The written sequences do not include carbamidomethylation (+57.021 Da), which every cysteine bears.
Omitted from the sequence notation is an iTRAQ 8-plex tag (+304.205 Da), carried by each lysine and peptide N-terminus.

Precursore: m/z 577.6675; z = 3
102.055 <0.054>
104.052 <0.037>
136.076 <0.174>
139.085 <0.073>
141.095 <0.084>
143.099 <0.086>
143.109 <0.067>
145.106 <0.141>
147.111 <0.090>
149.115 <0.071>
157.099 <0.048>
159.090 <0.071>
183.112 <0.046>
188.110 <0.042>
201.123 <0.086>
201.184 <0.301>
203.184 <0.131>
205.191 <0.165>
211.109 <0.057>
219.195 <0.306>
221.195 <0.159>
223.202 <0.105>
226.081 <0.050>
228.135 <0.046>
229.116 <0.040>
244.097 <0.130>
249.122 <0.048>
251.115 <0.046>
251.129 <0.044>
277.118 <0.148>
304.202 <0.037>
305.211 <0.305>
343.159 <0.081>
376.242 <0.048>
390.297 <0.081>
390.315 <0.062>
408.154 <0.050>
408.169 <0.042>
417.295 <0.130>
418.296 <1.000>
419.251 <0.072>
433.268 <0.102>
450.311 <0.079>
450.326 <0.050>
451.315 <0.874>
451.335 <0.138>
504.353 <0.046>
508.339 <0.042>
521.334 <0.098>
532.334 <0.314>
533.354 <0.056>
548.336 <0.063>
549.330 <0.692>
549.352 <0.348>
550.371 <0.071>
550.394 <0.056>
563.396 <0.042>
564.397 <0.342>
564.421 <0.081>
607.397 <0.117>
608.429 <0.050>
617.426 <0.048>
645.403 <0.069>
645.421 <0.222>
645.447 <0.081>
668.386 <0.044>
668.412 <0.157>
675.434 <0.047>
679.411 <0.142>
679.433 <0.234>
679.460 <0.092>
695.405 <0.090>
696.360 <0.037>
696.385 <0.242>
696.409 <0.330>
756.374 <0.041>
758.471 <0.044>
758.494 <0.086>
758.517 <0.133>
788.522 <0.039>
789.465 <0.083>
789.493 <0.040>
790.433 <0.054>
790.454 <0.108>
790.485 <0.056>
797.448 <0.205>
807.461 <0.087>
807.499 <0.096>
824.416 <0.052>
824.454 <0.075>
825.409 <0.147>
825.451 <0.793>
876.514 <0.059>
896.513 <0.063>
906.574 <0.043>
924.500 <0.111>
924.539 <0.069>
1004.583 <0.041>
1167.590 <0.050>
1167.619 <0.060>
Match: IMFEVQDLK - high
Modified residues: only the fixed ones
Calculated mass: 1729.9898 Da
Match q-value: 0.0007
Protein match: AAA+ ATPase domain-containing protein (DYNC1H1, A0ABI7XU61)
Residues: 2341-2349
Protein's organism: Felis catus
Observed mass: 1729.981 Da
Residues the ladder does not order: none
Peak identities: 102.055 [Imm-E], 104.052 [Imm-M], 305.211 [cleaved tag], 343.159 [internal VQD], 390.297 [a1], 408.154 [internal MFE], 418.296 [b1], 451.315 [y1], 521.334 [a2], 549.330 [b2], 564.397 [y2], 668.412 [a3], 679.433 [y3], 696.409 [b3], 789.465 [y4-H2O], 790.454 [y4-NH3], 797.448 [a4], 807.499 [y4], 825.451 [b4], 896.513 [a5], 924.500 [b5], 1167.590 [b7]

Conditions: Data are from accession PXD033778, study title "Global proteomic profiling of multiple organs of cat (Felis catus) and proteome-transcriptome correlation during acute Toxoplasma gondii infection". The sample is from Felis catus. Experimental condition: time: 7 days post-infection. Digestion protease: trypsin. Instrument: TripleTOF 5600.